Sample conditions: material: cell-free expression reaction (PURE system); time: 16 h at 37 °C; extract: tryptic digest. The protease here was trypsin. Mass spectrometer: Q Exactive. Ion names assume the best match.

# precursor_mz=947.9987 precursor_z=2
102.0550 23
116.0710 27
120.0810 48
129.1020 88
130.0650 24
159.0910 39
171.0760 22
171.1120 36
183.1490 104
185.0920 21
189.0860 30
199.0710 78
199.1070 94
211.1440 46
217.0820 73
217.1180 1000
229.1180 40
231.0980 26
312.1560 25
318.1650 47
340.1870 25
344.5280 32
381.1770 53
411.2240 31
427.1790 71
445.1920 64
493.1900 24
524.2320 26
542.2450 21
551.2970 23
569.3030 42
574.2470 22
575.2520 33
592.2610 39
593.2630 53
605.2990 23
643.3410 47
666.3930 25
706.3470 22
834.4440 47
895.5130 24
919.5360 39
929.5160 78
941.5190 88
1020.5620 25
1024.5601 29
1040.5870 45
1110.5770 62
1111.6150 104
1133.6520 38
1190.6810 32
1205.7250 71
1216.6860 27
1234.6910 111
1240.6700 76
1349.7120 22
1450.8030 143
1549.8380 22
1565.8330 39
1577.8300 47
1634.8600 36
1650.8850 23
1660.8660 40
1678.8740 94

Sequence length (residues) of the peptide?
The peptide is 17 residues long.

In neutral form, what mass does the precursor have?
It is 1893.983 Da, since (m/z − 1.00728) × 2 gives that value.

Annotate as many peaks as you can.
y2 +PT = 217.1180, y3 +T = 318.1650, y8 = 941.5190, y9 +V = 1040.5870, y10 +A = 1111.6150, y11 +E = 1240.6700, y13 +PI = 1450.8030, y14 +D = 1565.8330, b2 +ES = 217.0820, b4 +ID = 445.1920, b5 +P = 542.2450, b10 = 1110.5770, b14 = 1577.8300, b15 +T = 1678.8740, y2-H2O = 199.1070, b2-H2O = 199.0710, b3-H2O = 312.1560, b4-H2O = 427.1790, b5-H2O = 524.2320, b15-H2O = 1660.8660, a1 = 102.0550, a2 = 189.0860, a14 = 1549.8380, a15 = 1650.8850, AV internal = 171.1120, PI-CO internal = 183.1490, PI internal = 211.1440, ID internal = 229.1180, PIE internal = 340.1870, PIEA internal = 411.2240, PAWLT internal = 569.3030, PIEAVR internal = 666.3930, immonium W = 159.0910

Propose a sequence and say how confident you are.
1. ESIDPIEAVRPAWLTPT | very strong, 99%

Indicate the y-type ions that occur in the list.
y2, y3, y8, y9, y10, y11, y13 and y14.

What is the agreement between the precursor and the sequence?
Compared with the calculated m/z (947.9991), the error amounts to -0.4 ppm.

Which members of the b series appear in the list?
b2, b4, b5, b10, b14 and b15.